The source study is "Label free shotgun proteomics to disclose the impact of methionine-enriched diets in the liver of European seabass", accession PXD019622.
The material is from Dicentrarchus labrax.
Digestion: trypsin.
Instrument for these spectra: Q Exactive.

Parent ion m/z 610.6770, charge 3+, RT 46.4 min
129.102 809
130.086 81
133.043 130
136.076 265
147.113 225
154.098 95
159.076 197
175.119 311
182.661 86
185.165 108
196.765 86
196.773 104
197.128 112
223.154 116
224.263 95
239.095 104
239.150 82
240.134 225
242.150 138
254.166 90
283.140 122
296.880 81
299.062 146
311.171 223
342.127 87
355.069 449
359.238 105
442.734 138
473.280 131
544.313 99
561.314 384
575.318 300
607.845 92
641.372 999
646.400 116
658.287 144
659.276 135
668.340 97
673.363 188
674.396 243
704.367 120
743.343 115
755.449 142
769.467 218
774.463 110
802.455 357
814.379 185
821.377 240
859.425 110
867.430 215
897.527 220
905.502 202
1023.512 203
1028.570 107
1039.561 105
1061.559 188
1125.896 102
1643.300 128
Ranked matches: {"RASVFIQMQKPNAAIR": "very high, 99%"}
PTMs: none
Theoretical neutral mass: 1829.0094 Da
Intensity explained: 33%
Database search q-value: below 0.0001
Matched peaks: y1 175.12, internal PNA 283.14, y3 359.24, y5 544.31, b5 561.31, y6 641.37, a6 646.40, b6 674.40, y7 769.47, a7 774.46, b7 802.46, y8 897.53, y9 1028.57, b9 1061.56